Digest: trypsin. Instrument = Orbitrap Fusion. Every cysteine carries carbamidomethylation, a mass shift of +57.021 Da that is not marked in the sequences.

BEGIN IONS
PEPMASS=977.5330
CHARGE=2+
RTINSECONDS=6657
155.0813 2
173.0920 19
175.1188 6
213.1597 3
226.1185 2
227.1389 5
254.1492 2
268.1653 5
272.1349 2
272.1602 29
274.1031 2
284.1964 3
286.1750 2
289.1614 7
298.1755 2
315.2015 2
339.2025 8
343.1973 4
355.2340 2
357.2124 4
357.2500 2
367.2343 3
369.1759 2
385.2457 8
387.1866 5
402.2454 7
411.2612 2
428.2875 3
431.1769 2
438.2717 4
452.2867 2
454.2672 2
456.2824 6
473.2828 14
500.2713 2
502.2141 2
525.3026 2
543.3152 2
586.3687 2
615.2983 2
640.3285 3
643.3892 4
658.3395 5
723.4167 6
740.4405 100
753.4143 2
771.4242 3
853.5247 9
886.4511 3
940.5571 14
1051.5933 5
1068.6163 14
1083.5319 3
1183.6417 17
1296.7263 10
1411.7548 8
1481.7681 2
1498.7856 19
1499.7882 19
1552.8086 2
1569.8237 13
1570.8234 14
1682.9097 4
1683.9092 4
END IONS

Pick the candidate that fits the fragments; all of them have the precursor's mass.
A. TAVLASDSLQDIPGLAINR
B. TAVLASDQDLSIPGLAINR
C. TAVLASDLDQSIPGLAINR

C, peptide TAVLASDLDQSIPGLAINR.

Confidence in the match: 99%
Ion assignments: b2-H2O = 155.08, b2 = 173.09, y1 = 175.12, internal VL = 213.16, b3-H2O = 254.15, internal IPG = 268.17, y2-NH3 = 272.13, b3 = 272.16, internal ASD = 274.10, internal AVL = 284.20, y2 = 289.16, internal SIP = 298.18, internal PGLA = 339.20, internal AVLA = 355.23, a4 = 357.25, b4-H2O = 367.23, b4 = 385.25, internal LASD = 387.19, y3 = 402.25, a5 = 428.29, internal SDLD = 431.18, b5-H2O = 438.27, internal PGLAI = 452.29, b5 = 456.28, y4 = 473.28, b6-H2O = 525.30, b6 = 543.32, y5 = 586.37, b7-H2O = 640.33, y6 = 643.39, b7 = 658.34, y7-NH3 = 723.42, y7 = 740.44, b8-H2O = 753.41, b8 = 771.42, y8 = 853.52, b9 = 886.45, y9 = 940.56, y10-NH3 = 1051.59, y10 = 1068.62, b11-H2O = 1083.53, y11 = 1183.64, y12 = 1296.73, y13 = 1411.75, y14 = 1498.79, y14+i = 1499.79, b16 = 1552.81, y15 = 1569.82, y15+i = 1570.82, y16 = 1682.91, y16+i = 1683.91